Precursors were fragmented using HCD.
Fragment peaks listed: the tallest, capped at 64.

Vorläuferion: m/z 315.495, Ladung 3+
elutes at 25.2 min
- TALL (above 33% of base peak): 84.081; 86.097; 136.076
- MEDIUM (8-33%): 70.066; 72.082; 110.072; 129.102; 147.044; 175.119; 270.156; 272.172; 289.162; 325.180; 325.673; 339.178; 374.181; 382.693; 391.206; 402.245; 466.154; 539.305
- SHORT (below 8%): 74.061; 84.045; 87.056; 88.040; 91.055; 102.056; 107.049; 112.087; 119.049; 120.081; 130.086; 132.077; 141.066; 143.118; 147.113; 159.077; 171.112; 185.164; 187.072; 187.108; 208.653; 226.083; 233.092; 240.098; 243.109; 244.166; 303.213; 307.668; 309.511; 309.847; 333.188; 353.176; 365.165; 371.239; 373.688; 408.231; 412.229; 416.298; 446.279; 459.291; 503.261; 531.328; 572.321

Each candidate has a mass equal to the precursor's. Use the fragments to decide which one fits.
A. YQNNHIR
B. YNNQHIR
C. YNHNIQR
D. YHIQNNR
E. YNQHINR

Answer: E
The number of matched b and y ions is 4 for A, 2 for B, 2 for C, 3 for D and 6 for E.

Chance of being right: 0.98
Assigned peaks: 175.119 -> y1; 289.162 -> y2; 402.245 -> y3; 539.305 -> y4; 270.156 -> y4 2+; 391.206 -> y6 2+; 325.673 -> y5-NH3 2+; 382.693 -> y6-NH3 2+; 243.109 -> int NQ; 84.045 -> imm. Q-NH3; 86.097 -> imm. L/I; 87.056 -> imm. N; 110.072 -> imm. H; 112.087 -> imm. R-NH3; 136.076 -> imm. Y